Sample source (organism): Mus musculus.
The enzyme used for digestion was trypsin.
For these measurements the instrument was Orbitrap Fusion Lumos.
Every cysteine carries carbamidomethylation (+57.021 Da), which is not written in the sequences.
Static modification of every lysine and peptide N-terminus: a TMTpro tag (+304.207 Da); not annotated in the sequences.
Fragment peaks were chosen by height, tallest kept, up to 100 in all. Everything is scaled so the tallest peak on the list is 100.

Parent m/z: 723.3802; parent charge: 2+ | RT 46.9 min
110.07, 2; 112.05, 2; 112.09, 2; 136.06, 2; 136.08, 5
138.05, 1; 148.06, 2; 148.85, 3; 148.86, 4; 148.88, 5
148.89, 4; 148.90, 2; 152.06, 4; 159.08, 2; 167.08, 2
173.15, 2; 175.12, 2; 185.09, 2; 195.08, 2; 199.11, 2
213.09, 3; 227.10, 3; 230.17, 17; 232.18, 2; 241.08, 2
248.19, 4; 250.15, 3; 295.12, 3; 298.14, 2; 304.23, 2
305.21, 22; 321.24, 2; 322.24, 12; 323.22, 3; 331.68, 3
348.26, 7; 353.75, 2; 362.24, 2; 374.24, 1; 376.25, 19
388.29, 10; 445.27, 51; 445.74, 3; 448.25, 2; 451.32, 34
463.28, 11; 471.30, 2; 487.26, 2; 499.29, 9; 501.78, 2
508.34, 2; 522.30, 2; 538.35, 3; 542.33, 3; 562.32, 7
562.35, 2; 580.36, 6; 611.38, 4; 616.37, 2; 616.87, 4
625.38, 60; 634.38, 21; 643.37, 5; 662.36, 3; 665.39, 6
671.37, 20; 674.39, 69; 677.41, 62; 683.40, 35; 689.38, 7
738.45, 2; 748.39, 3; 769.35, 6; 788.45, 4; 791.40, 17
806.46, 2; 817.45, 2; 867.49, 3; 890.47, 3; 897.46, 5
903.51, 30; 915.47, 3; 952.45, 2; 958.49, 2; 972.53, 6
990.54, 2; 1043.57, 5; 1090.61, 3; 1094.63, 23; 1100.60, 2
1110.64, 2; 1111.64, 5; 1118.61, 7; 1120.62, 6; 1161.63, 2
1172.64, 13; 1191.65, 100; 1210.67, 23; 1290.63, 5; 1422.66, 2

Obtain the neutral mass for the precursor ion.
1444.746 Da, i.e. (m/z − 1.00728) × 2.

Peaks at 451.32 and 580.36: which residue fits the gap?
The gap is 129.04, which matches glutamate (E), residue mass 129.04.

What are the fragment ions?
y1 = 451.32, y2 = 580.36, y3 = 677.41, y4 = 806.46, y5 = 903.51, b1 = 376.25, b4 = 769.35, y2-H2O = 562.35, y4-H2O = 788.45, y6-H3PO4 = 972.53, b2-H3PO4 = 445.27, b3-H3PO4 = 542.33, b4-H3PO4 = 671.37, b6-H3PO4 = 897.46, a1 = 348.26, precursor-H3PO4++ = 674.39, tag ion = 305.21

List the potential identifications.
1) AS[Phospho]PEPEK	confident

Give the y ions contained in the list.
y1, y2, y3, y4 and y5.

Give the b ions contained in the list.
b1 and b4.